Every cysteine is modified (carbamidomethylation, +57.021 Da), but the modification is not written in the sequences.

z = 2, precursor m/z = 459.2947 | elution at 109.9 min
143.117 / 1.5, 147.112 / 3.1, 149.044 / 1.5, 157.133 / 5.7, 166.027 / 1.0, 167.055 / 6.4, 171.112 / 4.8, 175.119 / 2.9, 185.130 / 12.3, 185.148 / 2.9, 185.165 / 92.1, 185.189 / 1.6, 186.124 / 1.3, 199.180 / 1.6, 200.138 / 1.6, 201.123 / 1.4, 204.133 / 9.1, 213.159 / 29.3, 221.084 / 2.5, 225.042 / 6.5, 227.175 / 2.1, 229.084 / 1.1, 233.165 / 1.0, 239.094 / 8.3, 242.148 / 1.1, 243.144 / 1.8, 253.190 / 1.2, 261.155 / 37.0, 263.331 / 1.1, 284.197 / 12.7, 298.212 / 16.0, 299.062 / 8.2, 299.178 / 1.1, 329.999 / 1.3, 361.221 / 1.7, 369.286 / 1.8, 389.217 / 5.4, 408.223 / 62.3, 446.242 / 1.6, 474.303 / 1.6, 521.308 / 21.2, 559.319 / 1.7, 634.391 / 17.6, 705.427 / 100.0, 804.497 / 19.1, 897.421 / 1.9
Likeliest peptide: IVALIFGGK
Certainty: 0.99
Calculated monoisotopic mass: 916.5746 Da | Precursor mass error: +0.3 ppm | Share of listed intensity explained: 87% | Bond coverage: 8 of 8 | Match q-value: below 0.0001 | Protein: D-alanine--D-alanine ligase (ddl, Q6MQ94) | Location: 6-14 | Measured neutral mass: 916.575 Da | Stretches of unproven order: none
Fragment ions:
* 143.117 = VA-CO internal
* 147.112 = y1
* 157.133 = AL-CO internal
* 171.112 = VA internal
* 185.130 = AL internal
* 185.165 = a2
* 186.124 = y2-H2O
* 199.180 = LI-CO internal
* 204.133 = y2
* 213.159 = b2
* 227.175 = LI internal
* 243.144 = y3-H2O
* 261.155 = y3
* 284.197 = b3
* 298.212 = ALI internal
* 408.223 = y4
* 521.308 = y5
* 634.391 = y6
* 705.427 = y7
* 804.497 = y8

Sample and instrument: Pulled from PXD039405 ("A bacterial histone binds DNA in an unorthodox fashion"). Peptides were produced with trypsin as the protease. For these spectra the fragmentation method was HCD.